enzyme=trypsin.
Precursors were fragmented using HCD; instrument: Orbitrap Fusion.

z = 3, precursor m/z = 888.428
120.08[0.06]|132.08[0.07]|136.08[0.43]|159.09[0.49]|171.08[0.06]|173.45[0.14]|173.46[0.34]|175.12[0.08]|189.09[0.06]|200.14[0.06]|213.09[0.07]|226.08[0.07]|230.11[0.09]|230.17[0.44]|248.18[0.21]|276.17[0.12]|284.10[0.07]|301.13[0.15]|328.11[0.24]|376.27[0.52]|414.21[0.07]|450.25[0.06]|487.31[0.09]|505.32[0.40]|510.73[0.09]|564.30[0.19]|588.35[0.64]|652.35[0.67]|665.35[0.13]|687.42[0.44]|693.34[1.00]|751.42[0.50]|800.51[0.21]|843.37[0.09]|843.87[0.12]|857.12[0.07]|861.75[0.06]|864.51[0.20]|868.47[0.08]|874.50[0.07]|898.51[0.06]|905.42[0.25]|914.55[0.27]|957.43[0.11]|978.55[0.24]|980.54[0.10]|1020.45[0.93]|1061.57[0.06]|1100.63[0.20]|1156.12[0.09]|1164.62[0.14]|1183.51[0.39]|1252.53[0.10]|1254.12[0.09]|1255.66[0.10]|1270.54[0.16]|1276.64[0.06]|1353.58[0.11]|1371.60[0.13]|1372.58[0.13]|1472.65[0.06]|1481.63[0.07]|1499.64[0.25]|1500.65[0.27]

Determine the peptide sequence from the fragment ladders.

With m/z 888.428 and charge 3+, the precursor has a neutral mass of 2662.262 Da.

y ions: C-terminus first, starting mass water plus a proton (19.018):
y1 376.27: +357.25 = K(+229.16)
y2 505.32: +129.05 = E
y3 652.35: +147.03 = M(+15.99)
y4 751.42: +99.07 = V
y5 864.51: +113.09 = L/I
y6 978.55: +114.04 = N
y7 1164.62: +186.07 = W
Remainder from the last y ion to MH+: 1498.65 = an unread stretch

In the b series, reading runs from the N-terminus and begins at a proton (1.007):
b2 450.25: +449.24 = a gap that fits G + Y, after taking off the terminal +229.16 (order open)
b3 564.30: +114.05 = N
b4 693.34: +129.04 = E
b6 905.42: +212.08 = a gap that fits D + P (order open)
b7 1020.45: +115.03 = D
b8 1183.51: +163.06 = Y
b9 1270.54: +87.03 = S
b10 1371.60: +101.06 = T
b11 1499.64: +128.04 = Q

Combined: [gap 449.24]NE[gap 212.08]DYSTQWNLVM[Oxidation]EK[TMT6plex]. These steps give only the mass of each gap. I and L are not distinguished.

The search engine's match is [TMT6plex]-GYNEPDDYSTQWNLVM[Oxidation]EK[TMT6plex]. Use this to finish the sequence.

[TMT6plex]-GY accounts for the 449.24 gap (calc. 449.248).
PD accounts for the 212.08 gap (calc. 212.080).
The peptide's calculated mass is 2662.263 Da.

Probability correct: 0.99
Identified fragments:
* 376.27 = y1
* 505.32 = y2
* 652.35 = y3
* 751.42 = y4
* 864.51 = y5
* 978.55 = y6
* 1164.62 = y7
* 450.25 = b2
* 564.30 = b3
* 693.34 = b4
* 905.42 = b6
* 1020.45 = b7
* 1183.51 = b8
* 1270.54 = b9
* 1371.60 = b10
* 1499.64 = b11
* 487.31 = y2-H2O
* 588.35 = y3-CH4SO
* 687.42 = y4-CH4SO
* 800.51 = y5-CH4SO
* 914.55 = y6-CH4SO
* 1100.63 = y7-CH4SO
* 1252.53 = b9-H2O
* 1353.58 = b10-H2O
* 1481.63 = b11-H2O
* 665.35 = a4
* 171.08 = int(ST-H2O)
* 189.09 = int(ST)
* 213.09 = int(PD)
* 230.11 = int(TQ)
* 301.13 = int(WN)
* 328.11 = int(PDD)
* 414.21 = int(WNL)
* 136.08 = imm(Y)
* 159.09 = imm(W)
* 230.17 = intact tag
* 1500.65 = b11 13C